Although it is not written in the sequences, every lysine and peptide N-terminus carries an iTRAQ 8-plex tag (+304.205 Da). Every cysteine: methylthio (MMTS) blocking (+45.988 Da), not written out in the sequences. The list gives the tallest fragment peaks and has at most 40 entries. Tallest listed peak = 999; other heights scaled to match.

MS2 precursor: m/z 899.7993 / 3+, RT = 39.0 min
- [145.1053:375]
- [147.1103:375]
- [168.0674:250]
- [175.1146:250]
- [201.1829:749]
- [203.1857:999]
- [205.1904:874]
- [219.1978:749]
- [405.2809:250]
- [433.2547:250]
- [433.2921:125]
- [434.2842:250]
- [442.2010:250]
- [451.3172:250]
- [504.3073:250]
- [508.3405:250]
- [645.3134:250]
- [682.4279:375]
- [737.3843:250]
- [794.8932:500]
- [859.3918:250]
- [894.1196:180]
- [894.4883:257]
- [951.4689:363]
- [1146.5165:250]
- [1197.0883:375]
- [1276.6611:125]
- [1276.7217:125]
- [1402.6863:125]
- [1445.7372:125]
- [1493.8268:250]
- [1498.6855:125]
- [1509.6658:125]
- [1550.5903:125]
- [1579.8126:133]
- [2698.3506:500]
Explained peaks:
405.2809 a1
434.2842 y1-NH3
451.3172 y1
504.3073 b2
508.3405 y2
645.3134 b8^2
737.3843 b10^2
794.8932 b11^2
894.1196 prec-NH3^3
951.4689 b14^2
Top hit: QAQQERDELADEIANSSGK [90%]
Mods: only the fixed ones; Molecular formula: C97[13C]14H185N33[15N]2O42; Calculated mass: 2696.3827 Da; Backbone bonds with an ion: 7 of 18; Source protein: Myosin-9 (MYH9, P35579); Taxon: Homo sapiens; Order not shown by the fragments: Q1-A2, Q3-E8, L9-A10, E12-A14, N15-S17

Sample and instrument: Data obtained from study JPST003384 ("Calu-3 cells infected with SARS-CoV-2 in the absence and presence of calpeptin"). Sampled organism(s): Homo sapiens. Sample conditions: strain: Calu-3; material: cells. Proteins were subjected to digestion with trypsin. Note that the instrument was TripleTOF 5600.